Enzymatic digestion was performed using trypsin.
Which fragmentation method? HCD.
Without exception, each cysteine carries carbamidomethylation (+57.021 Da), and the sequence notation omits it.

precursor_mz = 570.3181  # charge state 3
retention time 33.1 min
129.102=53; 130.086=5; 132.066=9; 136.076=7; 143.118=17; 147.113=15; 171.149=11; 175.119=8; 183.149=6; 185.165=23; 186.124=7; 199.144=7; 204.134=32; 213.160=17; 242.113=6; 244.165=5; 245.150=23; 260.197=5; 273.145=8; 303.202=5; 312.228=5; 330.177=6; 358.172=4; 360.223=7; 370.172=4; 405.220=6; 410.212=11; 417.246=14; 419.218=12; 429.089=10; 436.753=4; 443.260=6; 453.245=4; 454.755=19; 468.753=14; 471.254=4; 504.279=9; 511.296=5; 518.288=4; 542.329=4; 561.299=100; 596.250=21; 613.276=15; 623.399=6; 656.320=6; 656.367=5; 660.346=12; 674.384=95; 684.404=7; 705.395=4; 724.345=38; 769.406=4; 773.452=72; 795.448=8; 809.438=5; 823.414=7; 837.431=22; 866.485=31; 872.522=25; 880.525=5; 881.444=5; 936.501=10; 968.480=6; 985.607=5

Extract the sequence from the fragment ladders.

Precursor at m/z 570.3181 and 3+, hence neutral mass 1707.932 Da.

In the y series, reading runs from the C-terminus and begins at water plus a proton (19.018):
y1 147.113: +128.095 = K
y2 204.134: +57.021 = G
y3 303.202: +99.068 = V
y4 360.223: +57.021 = G
y5 417.246: +57.023 = G
y6 504.279: +87.033 = S
y7 561.299: +57.020 = G
y8 674.384: +113.085 = L/I
y9 773.452: +99.068 = V
y10 872.522: +99.070 = V
y11 985.607: +113.085 = L/I
From the final y ion to the whole peptide (MH+): 723.33 = a gap (residues unknown)

b ladder (N-terminus first), start = proton (1.007):
b 596.250: +595.243 = a gap (residues unknown)
b 724.345: +128.095 = K
b 837.431: +113.086 = L/I
b 936.501: +99.070 = V

Partial sequence: <gap 595.243>KLVVLGSGGVGK. Read L as L or I.

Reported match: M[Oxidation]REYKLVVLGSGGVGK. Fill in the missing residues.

M[Oxidation]REY accounts for the 595.243 gap (calc. 595.242).
Total: 1707.934 Da calculated, 1707.932 Da from the precursor.

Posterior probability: 99%
Fragment matches:
* 147.113 = y1
* 204.134 = y2
* 303.202 = y3
* 360.223 = y4
* 417.246 = y5
* 504.279 = y6
* 561.299 = y7
* 674.384 = y8
* 773.452 = y9
* 872.522 = y10
* 985.607 = y11
* 596.250 = b4
* 724.345 = b5
* 837.431 = b6
* 419.218 = b6(2+)
* 936.501 = b7
* 468.753 = b7(2+)
* 518.288 = b8(2+)
* 129.102 = y1-18
* 130.086 = y1-17
* 186.124 = y2-18
* 656.367 = y8-18
* 660.346 = b5-64
* 410.212 = b6-18(2+)
* 809.438 = a6
* 171.149 = internal VV-28
* 185.165 = internal LV-28
* 199.144 = internal VV
* 213.160 = internal LV
* 312.228 = internal LVV
* 136.076 = imm(Y)